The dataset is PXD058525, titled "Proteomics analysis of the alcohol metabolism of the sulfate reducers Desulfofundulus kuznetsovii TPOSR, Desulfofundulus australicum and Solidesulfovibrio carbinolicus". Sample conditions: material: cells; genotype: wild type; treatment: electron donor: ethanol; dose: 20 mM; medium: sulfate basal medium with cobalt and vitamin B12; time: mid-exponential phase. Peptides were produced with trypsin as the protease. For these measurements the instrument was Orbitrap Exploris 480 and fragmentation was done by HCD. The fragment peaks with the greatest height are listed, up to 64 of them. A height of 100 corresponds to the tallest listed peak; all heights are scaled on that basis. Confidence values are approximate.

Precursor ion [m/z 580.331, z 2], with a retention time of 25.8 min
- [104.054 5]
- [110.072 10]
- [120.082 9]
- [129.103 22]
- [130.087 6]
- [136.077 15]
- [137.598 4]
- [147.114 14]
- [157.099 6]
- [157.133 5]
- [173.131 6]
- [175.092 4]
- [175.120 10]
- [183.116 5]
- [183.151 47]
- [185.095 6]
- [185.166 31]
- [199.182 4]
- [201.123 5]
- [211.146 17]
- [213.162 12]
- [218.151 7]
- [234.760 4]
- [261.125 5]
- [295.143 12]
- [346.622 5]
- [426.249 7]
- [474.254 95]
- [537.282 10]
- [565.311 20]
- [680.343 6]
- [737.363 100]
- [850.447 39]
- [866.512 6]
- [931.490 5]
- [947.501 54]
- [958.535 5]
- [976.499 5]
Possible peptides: {"LVPLGDYVQR": "99%"}
Theoretical neutral mass: 1158.6397 Da | Share of listed intensity explained: 71% | Stretches of unproven order: L1-V2, Y7-Q9
Fragment ions:
737.363  y6
474.254  y8 2+
947.501  y8
183.151  PL-CO internal
850.447  y7
185.166  a2
565.311  y4
211.146  PL internal
136.077  immonium Y
213.162  b2
175.120  y1
680.343  y5